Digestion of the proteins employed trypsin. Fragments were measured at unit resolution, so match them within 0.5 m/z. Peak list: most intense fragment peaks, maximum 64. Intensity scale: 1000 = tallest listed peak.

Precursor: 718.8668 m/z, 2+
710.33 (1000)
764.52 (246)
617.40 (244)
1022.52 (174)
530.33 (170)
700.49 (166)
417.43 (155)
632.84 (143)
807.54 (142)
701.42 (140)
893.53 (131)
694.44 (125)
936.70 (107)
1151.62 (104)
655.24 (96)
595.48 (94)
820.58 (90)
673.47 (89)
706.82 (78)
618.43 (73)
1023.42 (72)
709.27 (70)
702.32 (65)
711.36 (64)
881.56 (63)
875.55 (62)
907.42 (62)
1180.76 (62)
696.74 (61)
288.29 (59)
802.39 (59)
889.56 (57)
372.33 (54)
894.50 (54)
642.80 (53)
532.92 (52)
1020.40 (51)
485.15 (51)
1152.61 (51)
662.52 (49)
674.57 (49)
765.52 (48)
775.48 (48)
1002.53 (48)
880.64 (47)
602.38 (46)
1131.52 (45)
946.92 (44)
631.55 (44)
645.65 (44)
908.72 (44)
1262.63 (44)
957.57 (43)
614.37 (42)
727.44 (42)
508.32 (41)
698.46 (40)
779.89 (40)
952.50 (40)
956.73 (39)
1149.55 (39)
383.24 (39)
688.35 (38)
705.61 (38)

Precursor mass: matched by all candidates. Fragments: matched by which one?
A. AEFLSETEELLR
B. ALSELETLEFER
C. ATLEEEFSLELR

The answer is C. b and y ions that find a matching peak: 7 for A, 1 for B and 15 for C.

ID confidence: 99%
What each peak is: 288.29 y2, 417.43 y3, 530.33 y4, 617.40 y5, 618.43 y5 iso1, 632.84 y10++, 655.24 b6-H2O, 673.47 b6, 674.57 b6 iso1, 710.33 parent-H2O++, 764.52 y6, 765.52 y6 iso1, 802.39 b7-H2O, 820.58 b7, 875.55 y7-H2O, 893.53 y7, 894.50 y7 iso1, 907.42 b8, 1002.53 b9-H2O, 1020.40 b9, 1022.52 y8, 1023.42 y8 iso1, 1131.52 b10-H2O, 1149.55 b10, 1151.62 y9, 1152.61 y9 iso1, 1262.63 b11